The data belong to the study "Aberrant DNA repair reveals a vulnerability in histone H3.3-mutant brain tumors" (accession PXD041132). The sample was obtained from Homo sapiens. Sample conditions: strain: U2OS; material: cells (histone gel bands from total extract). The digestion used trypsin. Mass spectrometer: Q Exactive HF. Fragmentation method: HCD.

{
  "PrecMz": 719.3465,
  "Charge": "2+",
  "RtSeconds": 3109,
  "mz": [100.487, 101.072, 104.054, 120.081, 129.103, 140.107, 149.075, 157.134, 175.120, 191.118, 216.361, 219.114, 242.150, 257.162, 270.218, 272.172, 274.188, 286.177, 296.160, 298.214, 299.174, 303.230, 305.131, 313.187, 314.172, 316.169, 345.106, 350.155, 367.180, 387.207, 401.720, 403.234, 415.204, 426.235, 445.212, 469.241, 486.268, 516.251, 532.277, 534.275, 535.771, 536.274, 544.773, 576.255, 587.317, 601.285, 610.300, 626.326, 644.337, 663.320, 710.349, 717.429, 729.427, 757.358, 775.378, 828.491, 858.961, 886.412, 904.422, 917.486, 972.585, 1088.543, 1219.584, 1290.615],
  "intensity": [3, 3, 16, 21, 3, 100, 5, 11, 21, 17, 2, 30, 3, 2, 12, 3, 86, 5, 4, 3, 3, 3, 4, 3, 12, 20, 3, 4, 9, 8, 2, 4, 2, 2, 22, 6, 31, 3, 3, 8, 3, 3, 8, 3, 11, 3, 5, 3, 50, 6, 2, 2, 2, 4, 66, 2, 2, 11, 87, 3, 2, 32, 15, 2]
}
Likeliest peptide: FAMK(+56.03)EMGTPDVR
Probability correct: 90%
Molecular formula: C62H100N16O19S2; Calculated monoisotopic mass: 1436.6792 Da; Precursor error: -0.5 ppm; Intensity explained: 76%; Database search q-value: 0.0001; Protein's organism: Homo sapiens; Precursor neutral mass: 1436.678 Da
Interpreted peaks:
y1 175.12
y2 274.19
y4 486.27
y5 587.32
y6 644.34
y7 775.38
y8 904.42
y9 1088.54
y9^2 544.77
y10 1219.58
y10^2 610.30
y11 1290.62
b2 219.11
b3 350.16
b4 534.28
b5 663.32
y2-NH3 257.16
y4-NH3 469.24
y6-H2O 626.33
y8-H2O 886.41
y9-H2O^2 535.77
y10-H2O^2 601.29
a2 191.12
p-H2O^2 710.35
K(+56.03)E-CO internal 286.18
K(+56.03)E-H2O internal 296.16
K(+56.03)E internal 314.17
MK(+56.03) internal 316.17
AMK(+56.03) internal 387.21
MK(+56.03)E internal 445.21
AMK(+56.03)E internal 516.25
MK(+56.03)EM internal 576.26
Imm-M 104.05
Imm-F 120.08
y9-H2O^2+i 536.27